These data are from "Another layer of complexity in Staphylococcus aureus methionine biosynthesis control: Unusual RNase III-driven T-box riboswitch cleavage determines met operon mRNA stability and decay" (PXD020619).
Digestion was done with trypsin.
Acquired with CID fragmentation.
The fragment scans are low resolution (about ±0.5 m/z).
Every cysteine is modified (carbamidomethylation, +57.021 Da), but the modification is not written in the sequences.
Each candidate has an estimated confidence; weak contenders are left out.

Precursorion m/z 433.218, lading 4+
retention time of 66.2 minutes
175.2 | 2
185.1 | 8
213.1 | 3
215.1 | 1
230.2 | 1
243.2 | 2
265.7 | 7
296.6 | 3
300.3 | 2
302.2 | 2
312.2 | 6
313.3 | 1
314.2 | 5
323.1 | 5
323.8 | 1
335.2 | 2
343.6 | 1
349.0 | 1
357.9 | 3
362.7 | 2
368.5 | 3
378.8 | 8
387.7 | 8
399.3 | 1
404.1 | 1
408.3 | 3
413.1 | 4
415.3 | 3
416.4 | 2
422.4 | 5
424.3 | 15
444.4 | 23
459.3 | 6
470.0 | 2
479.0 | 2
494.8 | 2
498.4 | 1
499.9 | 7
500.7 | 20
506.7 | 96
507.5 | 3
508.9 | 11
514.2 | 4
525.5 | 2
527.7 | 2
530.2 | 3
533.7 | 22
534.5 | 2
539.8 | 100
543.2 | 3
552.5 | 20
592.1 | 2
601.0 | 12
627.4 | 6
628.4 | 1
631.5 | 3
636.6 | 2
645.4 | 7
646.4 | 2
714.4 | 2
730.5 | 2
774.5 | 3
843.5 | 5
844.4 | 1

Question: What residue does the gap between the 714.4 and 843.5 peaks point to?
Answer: That is a gap of 129.1, so it matches glutamate (E) (residue mass 129.0).

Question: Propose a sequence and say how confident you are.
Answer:
#1 IVREESELEDAFHR - 99%

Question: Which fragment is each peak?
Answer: [(539.8, "y13^3"), (506.7, "y12^3"), (444.4, "y7^2"), (552.5, "y9^2"), (601.0, "b10^2"), (508.9, "y8^2"), (387.7, "y6^2"), (265.7, "y4^2"), (645.4, "y5"), (459.3, "y3"), (312.2, "y2"), (843.5, "b7"), (422.4, "b7^2"), (357.9, "b6^2"), (774.5, "y6"), (213.1, "b2"), (714.4, "b6"), (646.4, "y5 isotope"), (844.4, "b7 isotope")]

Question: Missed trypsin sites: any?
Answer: 1, C-terminal to R3.

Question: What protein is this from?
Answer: Pyruvate carboxylase (pycA, A0A0H3JRU9), residues 173 to 186.

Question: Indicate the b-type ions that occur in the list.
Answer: b2, b6, b7 and b10.